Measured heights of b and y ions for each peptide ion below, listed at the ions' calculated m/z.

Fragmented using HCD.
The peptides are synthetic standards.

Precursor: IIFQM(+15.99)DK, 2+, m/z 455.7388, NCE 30
147.113/20 [y1] | 227.175/170 [b2] | 262.140/20 [y2] | 342.655/50 [y5++] | 399.197/20 [y6++] | 409.175/160 [y3] | 537.234/80 [y4] | 684.302/1000 [y5] |
797.386/210 [y6]

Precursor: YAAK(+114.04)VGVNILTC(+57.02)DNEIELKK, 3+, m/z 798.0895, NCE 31
147.113/90 [y1] | 235.108/530 [b2] | 275.208/150 [y2] | 306.145/110 [b3] | 388.292/160 [y3] | 402.224/40 [b7++] | 437.256/40 [y7++] | 459.246/180 [b8++] |
494.769/30 [y8++] | 515.788/160 [b9++] | 517.334/190 [y4] | 548.283/280 [b4] | 572.330/30 [b10++] | 574.784/140 [y9++] | 622.854/40 [b11++] | 625.308/310 [y10++] |
630.419/110 [y5] | 647.351/270 [b5] | 681.850/220 [y11++] | 704.373/60 [b6] | 738.392/80 [y12++] | 759.461/80 [y6] | 795.414/150 [y13++] | 803.441/190 [b7] |
844.948/50 [y14++] | 873.459/610 [y15++] | 917.484/390 [b8] | 922.993/610 [y16++] | 988.531/240 [y8] | 1002.988/20 [b17++] | 1030.568/330 [b9] | 1044.062/200 [y17++] |
1079.580/270 [y18++] | 1115.099/90 [y19++] | 1143.652/70 [b10] | 1148.562/480 [y9] | 1249.609/1000 [y10] | 1362.693/350 [y11] | 1475.777/50 [y12] | 1589.820/50 [y13] |
1745.910/20 [y15]

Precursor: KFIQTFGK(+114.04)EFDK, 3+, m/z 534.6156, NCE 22
147.113/230 [y1] | 259.160/100 [b4++] | 262.140/190 [y2] | 276.171/60 [b2] | 309.684/160 [b5++] | 383.218/60 [b6++] | 389.255/130 [b3] | 390.698/200 [y5++] |
409.208/220 [y3] | 411.729/40 [b7++] | 419.209/540 [y6++] | 492.743/460 [y7++] | 517.313/300 [b4] | 532.798/180 [b8++] | 538.251/360 [y4] | 543.267/280 [y8++] |
597.319/100 [b9++] | 607.296/130 [y9++] | 618.361/730 [b5] | 663.838/190 [y10++] | 670.854/70 [b10++] | 728.367/340 [b11++] | 737.372/500 [y11++] | 765.429/170 [b6] |
780.389/150 [y5] | 822.451/70 [b7] | 837.410/1000 [y6] | 984.479/190 [y7] | 1085.526/90 [y8] | 1213.585/20 [y9]

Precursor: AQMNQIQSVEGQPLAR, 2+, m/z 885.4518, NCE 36
175.119/250 [y1] | 200.103/750 [b2] | 246.156/120 [y2] | 331.143/110 [b3] | 359.240/40 [y3] | 445.186/170 [b4] | 456.293/790 [y4] | 573.245/160 [b5] |
584.352/60 [y5] | 641.373/640 [y6] | 686.329/60 [b6] | 770.416/520 [y7] | 869.484/270 [y8] | 956.516/790 [y9] | 1084.575/1000 [y10] | 1197.659/490 [y11] |
1325.717/100 [y12] | 1439.760/110 [y13] | 1570.801/50 [y14]

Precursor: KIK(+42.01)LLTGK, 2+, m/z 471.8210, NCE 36
147.113/587 [y1] | 204.134/1000 [y2] | 242.186/109 [b2] | 305.182/956 [y3] | 407.773/43 [y7++] | 412.292/261 [b3] | 418.266/522 [y4] | 525.376/456 [b4] |
531.350/370 [y5] | 638.460/196 [b5] | 701.456/761 [y6] | 739.508/43 [b6] | 796.529/87 [b7] | 814.540/478 [y7]

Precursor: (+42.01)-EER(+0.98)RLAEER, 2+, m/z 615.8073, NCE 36
175.119/980 [y1] | 301.103/30 [b2] | 304.162/1000 [y2] | 387.217/130 [y6++] | 433.204/110 [y3] | 465.759/190 [y7++] | 504.241/300 [y4] | 530.281/140 [y8++] |
617.325/380 [y5] | 798.410/20 [b6] | 927.453/150 [b7] | 1056.496/40 [b8]

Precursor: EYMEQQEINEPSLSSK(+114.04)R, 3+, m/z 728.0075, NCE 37
175.119/140 [y1] | 293.113/150 [b2] | 417.257/40 [y2] | 444.749/100 [y7++] | 504.289/110 [y3] | 553.196/40 [b4] | 591.321/400 [y4] | 681.255/30 [b5] |
704.405/170 [y5] | 791.437/330 [y6] | 809.313/30 [b6] | 888.490/1000 [y7] | 938.356/40 [b7] | 1017.532/120 [y8] | 1131.575/210 [y9] | 1244.659/50 [y10] |
1373.702/20 [y11]

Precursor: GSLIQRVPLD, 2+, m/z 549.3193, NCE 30
134.045/50 [y1] | 145.061/30 [b2] | 247.129/60 [y2] | 258.145/240 [b3] | 328.198/30 [b6++] | 344.182/650 [y3] | 371.229/80 [b4] | 420.751/90 [y7++] |
426.259/190 [b8++] | 443.250/70 [y4] | 482.801/80 [b9++] | 599.351/290 [y5] | 655.389/340 [b6] | 727.410/1000 [y6] | 754.457/720 [b7] | 840.494/530 [y7] |
953.578/70 [y8]

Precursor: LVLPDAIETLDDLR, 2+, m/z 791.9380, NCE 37
175.119/150 [y1] | 213.160/800 [b2] | 288.203/1000 [y2] | 326.244/20 [b3] | 403.230/240 [y3] | 518.257/60 [y4] | 629.320/40 [y11++] | 631.341/80 [y5] |
732.389/300 [y6] | 861.431/480 [y7] | 974.515/230 [y8] | 1045.552/400 [y9] | 1160.579/270 [y10] | 1257.632/670 [y11] | 1370.716/70 [y12]

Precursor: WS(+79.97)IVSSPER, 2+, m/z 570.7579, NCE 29
175.119/110 [y1] | 354.085/140 [b2] | 401.214/200 [y3] | 467.169/20 [b3] | 488.246/250 [y4] | 566.237/30 [b4] | 575.278/1000 [y5] | 674.347/930 [y6] |
787.431/350 [y7] | 954.429/170 [y8]

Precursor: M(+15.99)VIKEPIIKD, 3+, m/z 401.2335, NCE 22
134.045/80 [y1] | 188.116/20 [y3++] | 244.649/20 [b4++] | 247.111/220 [b2] | 262.140/230 [y2] | 293.184/830 [y5++] | 309.170/210 [b5++] | 357.696/330 [b6++] |
360.195/120 [b3] | 375.224/820 [y3] | 414.238/50 [b7++] | 421.753/220 [y7++] | 478.295/1000 [y8++] | 488.308/200 [y4] | 527.829/270 [y9++] | 585.361/510 [y5] |
617.333/280 [b5] | 714.403/190 [y6] | 827.470/30 [b7] | 842.498/40 [y7] | 940.554/20 [b8]